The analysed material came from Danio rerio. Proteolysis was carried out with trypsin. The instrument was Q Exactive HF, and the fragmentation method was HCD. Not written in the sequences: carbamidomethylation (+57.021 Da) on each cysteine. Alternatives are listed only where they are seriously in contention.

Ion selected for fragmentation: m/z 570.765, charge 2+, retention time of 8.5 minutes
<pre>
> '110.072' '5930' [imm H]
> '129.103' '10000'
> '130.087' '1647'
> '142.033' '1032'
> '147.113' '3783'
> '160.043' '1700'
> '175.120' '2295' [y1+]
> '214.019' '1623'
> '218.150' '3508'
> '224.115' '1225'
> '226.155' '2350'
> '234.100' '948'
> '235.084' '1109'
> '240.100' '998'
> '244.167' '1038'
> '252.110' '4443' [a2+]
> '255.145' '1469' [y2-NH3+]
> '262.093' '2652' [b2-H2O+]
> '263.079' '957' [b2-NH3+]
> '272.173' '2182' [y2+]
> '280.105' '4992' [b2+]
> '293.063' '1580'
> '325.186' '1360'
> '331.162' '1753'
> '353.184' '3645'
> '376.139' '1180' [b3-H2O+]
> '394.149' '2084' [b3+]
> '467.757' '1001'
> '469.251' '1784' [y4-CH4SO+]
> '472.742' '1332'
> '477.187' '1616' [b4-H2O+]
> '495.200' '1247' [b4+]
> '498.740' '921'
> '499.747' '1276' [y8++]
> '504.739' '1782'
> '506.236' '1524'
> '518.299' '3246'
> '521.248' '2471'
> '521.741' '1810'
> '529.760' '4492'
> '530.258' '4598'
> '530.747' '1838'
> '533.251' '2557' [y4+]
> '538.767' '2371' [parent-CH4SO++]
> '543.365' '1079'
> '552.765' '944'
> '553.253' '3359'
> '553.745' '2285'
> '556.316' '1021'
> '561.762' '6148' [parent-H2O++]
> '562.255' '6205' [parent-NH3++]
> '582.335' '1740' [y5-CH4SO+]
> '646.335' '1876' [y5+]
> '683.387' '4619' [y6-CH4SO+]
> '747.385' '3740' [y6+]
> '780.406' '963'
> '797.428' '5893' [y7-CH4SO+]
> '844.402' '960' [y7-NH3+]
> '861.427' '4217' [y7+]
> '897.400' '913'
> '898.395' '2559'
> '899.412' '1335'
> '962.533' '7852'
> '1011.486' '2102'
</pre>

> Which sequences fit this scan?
{"[Formyl]-NHNTINM[Oxidation]PR": "probable, 90%"}

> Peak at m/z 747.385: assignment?
The ion observed at m/z 747.385 is y6+. It represents the last 6 residues (TINMPR), charge 1+.